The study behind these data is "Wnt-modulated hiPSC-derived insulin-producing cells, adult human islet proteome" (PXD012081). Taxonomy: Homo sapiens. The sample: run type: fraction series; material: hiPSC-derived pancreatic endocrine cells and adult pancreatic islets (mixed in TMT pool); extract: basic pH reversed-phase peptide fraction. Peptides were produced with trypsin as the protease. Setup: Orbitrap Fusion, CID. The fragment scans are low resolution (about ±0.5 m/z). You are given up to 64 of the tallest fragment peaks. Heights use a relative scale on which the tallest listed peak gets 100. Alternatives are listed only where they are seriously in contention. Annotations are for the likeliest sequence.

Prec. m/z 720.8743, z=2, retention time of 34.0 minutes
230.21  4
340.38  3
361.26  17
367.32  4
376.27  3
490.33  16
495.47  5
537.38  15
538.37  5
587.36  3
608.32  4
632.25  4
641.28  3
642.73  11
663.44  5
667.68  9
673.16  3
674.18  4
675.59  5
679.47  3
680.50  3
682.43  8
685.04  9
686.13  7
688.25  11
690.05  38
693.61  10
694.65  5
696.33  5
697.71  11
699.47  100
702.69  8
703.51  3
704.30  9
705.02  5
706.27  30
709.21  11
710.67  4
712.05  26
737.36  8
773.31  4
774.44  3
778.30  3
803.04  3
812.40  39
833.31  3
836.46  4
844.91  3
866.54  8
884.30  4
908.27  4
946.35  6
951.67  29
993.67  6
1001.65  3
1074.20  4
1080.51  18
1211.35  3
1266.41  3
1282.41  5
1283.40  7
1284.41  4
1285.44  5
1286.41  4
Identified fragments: 361.26 y2, 490.33 y3, 704.30 y5, 833.31 y6, 946.35 y7, 367.32 b1, 495.47 b2, 608.32 b3, 737.36 b4, 836.46 b5, 951.67 b6, 1080.51 b7, 587.36 y4-H2O, 712.05 parent-H2O(2+)
Match: [+229.1629]-HQLEVDEWR, 99%
Modified residues: a TMT 6/10/11-plex tag on the N-terminus | Molecular formula: C61[13C]4H98N17[15N]O19 | Theoretical neutral mass: 1439.7360 Da | Error: -1.4 ppm | Matched intensity: 25% | Backbone bonds with an ion: 7 of 8 | Precursor neutral mass: 1439.734 Da | Order not shown by the fragments: W8-R9